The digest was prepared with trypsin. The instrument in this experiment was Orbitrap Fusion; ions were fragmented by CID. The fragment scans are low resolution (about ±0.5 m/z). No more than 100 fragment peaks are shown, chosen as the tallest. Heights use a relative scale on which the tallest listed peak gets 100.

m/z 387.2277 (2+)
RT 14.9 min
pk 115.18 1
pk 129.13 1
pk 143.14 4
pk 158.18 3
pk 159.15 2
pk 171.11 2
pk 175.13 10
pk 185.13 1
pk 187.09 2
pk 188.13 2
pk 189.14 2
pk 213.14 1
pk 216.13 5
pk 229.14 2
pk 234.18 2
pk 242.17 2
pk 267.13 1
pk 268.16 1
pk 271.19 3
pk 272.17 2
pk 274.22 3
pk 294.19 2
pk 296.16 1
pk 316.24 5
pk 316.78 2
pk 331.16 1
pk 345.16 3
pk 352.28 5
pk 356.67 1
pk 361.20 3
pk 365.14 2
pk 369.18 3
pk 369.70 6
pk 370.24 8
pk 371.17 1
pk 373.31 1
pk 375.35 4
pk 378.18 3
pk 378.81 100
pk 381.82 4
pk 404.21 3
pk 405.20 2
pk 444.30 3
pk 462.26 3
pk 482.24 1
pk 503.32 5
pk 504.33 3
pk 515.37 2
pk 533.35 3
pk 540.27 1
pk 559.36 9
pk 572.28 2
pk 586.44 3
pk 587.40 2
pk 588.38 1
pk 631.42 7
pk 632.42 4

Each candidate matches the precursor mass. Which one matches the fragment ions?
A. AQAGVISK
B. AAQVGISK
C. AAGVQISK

Answer B: AAQVGISK.

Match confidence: strong, 90%
Peak assignments:
234.18	y2 +SK
404.21	y4 +GI
503.32	y5 +V
631.42	y6 +Q
316.24	y6++
143.14	b2 +AA
271.19	b3 +Q
370.24	b4 +V
216.13	y2-H2O
371.17	b4 iso1
632.42	y6 iso1